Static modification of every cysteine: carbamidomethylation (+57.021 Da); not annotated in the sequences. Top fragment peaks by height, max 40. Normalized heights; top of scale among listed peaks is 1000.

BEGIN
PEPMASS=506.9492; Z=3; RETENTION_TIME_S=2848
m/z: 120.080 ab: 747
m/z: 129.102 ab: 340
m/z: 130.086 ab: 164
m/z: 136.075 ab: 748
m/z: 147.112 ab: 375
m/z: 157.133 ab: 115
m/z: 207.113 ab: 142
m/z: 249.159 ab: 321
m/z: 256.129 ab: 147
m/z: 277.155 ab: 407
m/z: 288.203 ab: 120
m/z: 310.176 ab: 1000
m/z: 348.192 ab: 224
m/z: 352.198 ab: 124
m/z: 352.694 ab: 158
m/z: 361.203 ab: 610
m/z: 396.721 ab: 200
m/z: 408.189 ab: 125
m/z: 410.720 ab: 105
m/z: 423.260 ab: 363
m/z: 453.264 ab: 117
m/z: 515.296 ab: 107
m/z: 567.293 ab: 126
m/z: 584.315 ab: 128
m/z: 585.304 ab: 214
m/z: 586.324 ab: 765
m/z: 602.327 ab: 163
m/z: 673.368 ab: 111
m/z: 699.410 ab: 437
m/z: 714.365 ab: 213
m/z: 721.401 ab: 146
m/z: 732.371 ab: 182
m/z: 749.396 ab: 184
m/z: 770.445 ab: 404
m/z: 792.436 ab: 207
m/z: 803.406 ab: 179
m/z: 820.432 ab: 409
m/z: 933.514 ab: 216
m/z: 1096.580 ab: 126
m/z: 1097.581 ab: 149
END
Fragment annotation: 120.08 (imm. F), 129.10 (y1-H2O), 130.09 (y1-NH3), 136.08 (imm. Y), 147.11 (y1), 249.16 (internal-LY-CO), 277.16 (internal-LY), 310.18 (y2), 348.19 (internal-ALY), 410.72 (b7²⁺), 423.26 (y3), 515.30 (b4), 567.29 (y9²⁺), 584.32 (b5-H2O), 585.30 (b5-NH3), 586.32 (y4), 602.33 (b5), 699.41 (y5), 721.40 (a6), 732.37 (b6-NH3), 749.40 (b6), 770.45 (y6), 792.44 (a7), 803.41 (b7-NH3), 820.43 (b7), 933.51 (b8), 1096.58 (b9), 1097.58 (b9+i)
Assignment: KRTESFALYIYK - secure, 99%
Calculated mass: 1517.8242 Da | Error: +1.0 ppm | Bond coverage: 9 of 11 | Measured neutral mass: 1517.826 Da | Order not shown by the fragments: K1-T3

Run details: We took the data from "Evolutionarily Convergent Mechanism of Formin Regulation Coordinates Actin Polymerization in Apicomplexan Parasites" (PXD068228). The sample was sourced from Toxoplasma gondii ME49. Recorded for this sample: strain: ME49; extract: in-gel tryptic digest. The digestion used trypsin. Instrument used: Orbitrap Eclipse.